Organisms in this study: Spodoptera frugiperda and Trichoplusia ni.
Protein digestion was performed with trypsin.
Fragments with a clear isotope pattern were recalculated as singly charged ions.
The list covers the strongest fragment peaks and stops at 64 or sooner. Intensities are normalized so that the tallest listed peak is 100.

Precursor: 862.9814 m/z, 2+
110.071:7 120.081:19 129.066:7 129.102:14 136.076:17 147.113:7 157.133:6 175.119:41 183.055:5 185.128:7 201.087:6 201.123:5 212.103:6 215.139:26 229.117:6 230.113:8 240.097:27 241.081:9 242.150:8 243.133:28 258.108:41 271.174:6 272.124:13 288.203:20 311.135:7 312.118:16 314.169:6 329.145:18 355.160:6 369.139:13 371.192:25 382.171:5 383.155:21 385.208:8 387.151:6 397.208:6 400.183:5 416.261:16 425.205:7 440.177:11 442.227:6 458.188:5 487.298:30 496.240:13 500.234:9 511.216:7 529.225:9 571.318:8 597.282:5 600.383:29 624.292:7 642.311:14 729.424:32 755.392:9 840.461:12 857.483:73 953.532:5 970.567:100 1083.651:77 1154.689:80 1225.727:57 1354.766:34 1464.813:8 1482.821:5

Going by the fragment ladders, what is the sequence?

With a charge of 2+, the precursor at m/z 862.9814 amounts to 1723.948 Da as a neutral molecule.

y ladder, starting at 19.018 for water plus a proton, read from the C-terminus:
y1 175.119: +156.101 = R
y2 288.203: +113.084 = L/I
y3 416.261: +128.058 = Q
y4 487.298: +71.037 = A
y5 600.383: +113.085 = L/I
y6 729.424: +129.041 = E
y7 857.483: +128.059 = Q
y8 970.567: +113.084 = L/I
y9 1083.651: +113.084 = L/I
y10 1154.689: +71.038 = A
y11 1225.727: +71.038 = A
y12 1354.766: +129.039 = E
y13 1482.821: +128.055 = Q
From the final y ion to the whole peptide (MH+): 242.13 = a gap that may be E + L/I, or K + N (this step gives no order)

b series, N-terminal end first, starting from the mass of a proton (1.007):
b2 243.133: +242.126 = a gap that may be E + L/I, or K + N (this step gives no order)
b3 371.192: +128.059 = Q
b4 500.234: +129.042 = E
b6 642.311: +142.077 = a mass that would fit A + A
b7 755.392: +113.081 = L/I

These steps get as far as <gap 242.126>QEAALLQELAQLR, leaving the gaps open. Read L as L or I.

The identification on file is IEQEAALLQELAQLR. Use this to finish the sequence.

242.126 = IE (calculated 242.127)
The peptide's calculated mass is 1723.947 Da.

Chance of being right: 0.99
Assignments: 175.119 is y1+, 288.203 is y2+, 416.261 is y3+, 487.298 is y4+, 600.383 is y5+, 729.424 is y6+, 857.483 is y7+, 970.567 is y8+, 1083.651 is y9+, 1154.689 is y10+, 1225.727 is y11+, 1354.766 is y12+, 1482.821 is y13+, 243.133 is b2+, 371.192 is b3+, 500.234 is b4+, 642.311 is b6+, 755.392 is b7+, 271.174 is y2-NH3+, 840.461 is y7-NH3+, 953.532 is y8-NH3+, 1464.813 is y13-H2O+, 624.292 is b6-H2O+, 215.139 is a2+, 157.133 is internal AL-CO, 185.128 is internal AL, 201.087 is internal EA, 230.113 is internal EQ-CO, 240.097 is internal EQ-H2O, 242.150 is internal LQ, 258.108 is internal EQ, 272.124 is internal EAA, 311.135 is internal QEA-H2O, 314.169 is internal ELA, 329.145 is internal QEA, 369.139 is internal EQE-H2O, 385.208 is internal EAAL, 387.151 is internal EQE, 400.183 is internal QEAA, 442.227 is internal QELA, 458.188 is internal EQEA